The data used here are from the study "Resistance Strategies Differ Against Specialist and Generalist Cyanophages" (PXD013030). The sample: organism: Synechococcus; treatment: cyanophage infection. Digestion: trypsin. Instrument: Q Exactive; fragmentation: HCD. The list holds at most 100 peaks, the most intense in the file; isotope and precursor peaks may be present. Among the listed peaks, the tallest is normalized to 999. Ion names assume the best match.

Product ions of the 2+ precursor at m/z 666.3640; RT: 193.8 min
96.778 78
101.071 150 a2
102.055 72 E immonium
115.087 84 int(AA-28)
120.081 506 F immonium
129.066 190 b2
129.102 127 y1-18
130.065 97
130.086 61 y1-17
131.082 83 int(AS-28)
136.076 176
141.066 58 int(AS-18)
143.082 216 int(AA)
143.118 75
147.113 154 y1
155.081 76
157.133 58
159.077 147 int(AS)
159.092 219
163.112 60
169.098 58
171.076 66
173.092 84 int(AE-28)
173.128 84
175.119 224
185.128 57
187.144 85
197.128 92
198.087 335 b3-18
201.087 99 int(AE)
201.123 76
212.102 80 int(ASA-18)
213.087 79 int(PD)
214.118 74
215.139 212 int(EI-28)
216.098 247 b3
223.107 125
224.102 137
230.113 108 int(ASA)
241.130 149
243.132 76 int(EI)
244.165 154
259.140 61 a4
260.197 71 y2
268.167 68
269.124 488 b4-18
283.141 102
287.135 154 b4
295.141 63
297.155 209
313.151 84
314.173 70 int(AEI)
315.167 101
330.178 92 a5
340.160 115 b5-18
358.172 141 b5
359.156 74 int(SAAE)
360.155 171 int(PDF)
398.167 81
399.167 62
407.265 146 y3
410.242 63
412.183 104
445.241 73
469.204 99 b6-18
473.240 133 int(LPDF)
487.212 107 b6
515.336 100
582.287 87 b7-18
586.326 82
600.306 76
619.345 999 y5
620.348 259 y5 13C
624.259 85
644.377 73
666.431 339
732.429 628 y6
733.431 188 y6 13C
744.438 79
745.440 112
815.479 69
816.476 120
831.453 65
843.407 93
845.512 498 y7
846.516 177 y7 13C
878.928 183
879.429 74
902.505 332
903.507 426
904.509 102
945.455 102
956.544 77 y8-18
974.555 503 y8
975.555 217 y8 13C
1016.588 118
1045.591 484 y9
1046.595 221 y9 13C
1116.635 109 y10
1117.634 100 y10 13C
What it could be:
* GASAAEILPDFLK (very strong)
PTMs: none
Molecular formula: C61H98N14O19
Theoretical neutral mass: 1330.7133 Da
Precursor error: +0.1 ppm
Explained intensity: 62%
Observed mass: 1330.713 Da
Specificity: one end was not made by the enzyme
Residues whose order the peaks leave open: G1-A2, P9-D10